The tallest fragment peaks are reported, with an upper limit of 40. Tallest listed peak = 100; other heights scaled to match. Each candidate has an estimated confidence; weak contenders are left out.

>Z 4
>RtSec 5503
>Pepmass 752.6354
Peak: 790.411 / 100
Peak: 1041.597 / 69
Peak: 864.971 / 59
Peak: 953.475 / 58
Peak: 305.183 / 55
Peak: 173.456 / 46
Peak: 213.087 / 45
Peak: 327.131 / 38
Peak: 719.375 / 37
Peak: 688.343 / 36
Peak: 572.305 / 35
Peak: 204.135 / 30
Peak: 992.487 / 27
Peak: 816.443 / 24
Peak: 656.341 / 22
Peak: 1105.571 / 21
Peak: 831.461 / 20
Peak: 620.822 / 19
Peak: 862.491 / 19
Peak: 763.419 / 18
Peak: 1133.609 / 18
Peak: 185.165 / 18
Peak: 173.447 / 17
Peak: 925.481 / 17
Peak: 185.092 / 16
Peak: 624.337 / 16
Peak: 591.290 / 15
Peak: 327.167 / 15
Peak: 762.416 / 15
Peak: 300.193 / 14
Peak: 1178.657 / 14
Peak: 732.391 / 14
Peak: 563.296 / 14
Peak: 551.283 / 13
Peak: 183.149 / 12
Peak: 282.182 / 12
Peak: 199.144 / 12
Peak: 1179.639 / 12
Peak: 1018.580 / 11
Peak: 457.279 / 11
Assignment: KGSAIDFAYPDNPPENLHPIVENAITGK
Estimated probability: 90%
Close rivals: none
Modifications: none | Calculated mass: 3006.5087 Da | Cleavages seen: 13 of 27 | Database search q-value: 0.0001 | Protein: Autotransporter beta-domain protein (HMPREF0397_0488, D5RBA3) | Protein's organism: Fusobacterium nucleatum | Order not fixed by the main ion series: K1-I5, P10-N12, P14-L17, P19-I20, E22-I25, G27-K28
Peak identities: int(PD-CO) at 185.092, y2 at 204.135, int(PD) at 213.087, y3 at 305.183, int(PDN) at 327.131, b4-NH3 at 327.167, b5 at 457.279, int(PPENL) at 551.283, b6 at 572.305, int(PENLH) at 591.290, int(PIVENA) at 624.337, int(PPENLH) at 688.343, b7 at 719.375, y7 at 732.391, a8 at 762.416, b8 at 790.411, y15^2 at 816.443, y8 at 831.461, y16^2 at 864.971, a9 at 925.481, b9 at 953.475, y10 at 1041.597, y11 at 1178.657
Probably mixed in: ESGVDGVVSSVLETK [z=2] - y7 at 763.419, y8 at 862.491, y10 at 1018.580, y11 at 1133.609

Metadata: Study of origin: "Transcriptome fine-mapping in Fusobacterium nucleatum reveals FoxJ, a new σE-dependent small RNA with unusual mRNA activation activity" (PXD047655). Species of origin: Fusobacterium nucleatum subsp. nucleatum ATCC 23726. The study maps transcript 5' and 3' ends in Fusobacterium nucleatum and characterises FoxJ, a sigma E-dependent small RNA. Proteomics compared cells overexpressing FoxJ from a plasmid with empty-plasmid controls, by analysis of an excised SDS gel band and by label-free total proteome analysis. The sample: strain: ATCC 23726; material: cells; genome: NZ_CP028109.1. Enzyme used for proteolysis: trypsin. Peptides were fragmented with HCD and the spectra were recorded on Orbitrap Fusion.